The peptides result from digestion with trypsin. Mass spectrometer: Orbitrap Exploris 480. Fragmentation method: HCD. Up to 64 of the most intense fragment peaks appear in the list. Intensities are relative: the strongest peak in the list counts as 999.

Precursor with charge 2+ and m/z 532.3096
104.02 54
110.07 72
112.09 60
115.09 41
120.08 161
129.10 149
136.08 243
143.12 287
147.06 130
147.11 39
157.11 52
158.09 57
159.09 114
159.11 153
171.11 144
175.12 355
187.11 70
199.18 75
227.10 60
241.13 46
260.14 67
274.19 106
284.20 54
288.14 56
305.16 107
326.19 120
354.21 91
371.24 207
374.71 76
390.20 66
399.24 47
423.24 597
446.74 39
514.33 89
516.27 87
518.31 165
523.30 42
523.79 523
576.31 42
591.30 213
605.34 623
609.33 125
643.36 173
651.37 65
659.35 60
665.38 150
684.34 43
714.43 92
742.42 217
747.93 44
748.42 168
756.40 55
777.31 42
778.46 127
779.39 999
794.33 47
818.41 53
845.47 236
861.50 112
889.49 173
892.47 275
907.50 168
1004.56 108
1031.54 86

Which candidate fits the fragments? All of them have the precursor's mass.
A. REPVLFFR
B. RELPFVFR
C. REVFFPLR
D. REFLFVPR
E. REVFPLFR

B (RELPFVFR). Matched b and y ions: 5 for A, 8 for B, 4 for C, 6 for D and 5 for E.

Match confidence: very strong, 99%
Peak labels: immonium R-NH3 112.09; immonium F 120.08; y1-H2O 157.11; y1-NH3 158.09; y1 175.12; y2-NH3 305.16; a3 371.24; b3 399.24; p-H2O 2+ 523.30; p-NH3 2+ 523.79; b5 643.36; y5 665.38; a6 714.43; b6 742.42; y6 778.46; a7 861.50; b7 889.49; y7 907.50
Apparently also in the isolation window: AGAWMNYLSVGEPPHGGKPR (4+, m/z 531.77): y6 651.37; y7 748.42; b7 794.33; y8 845.47; y10 1031.54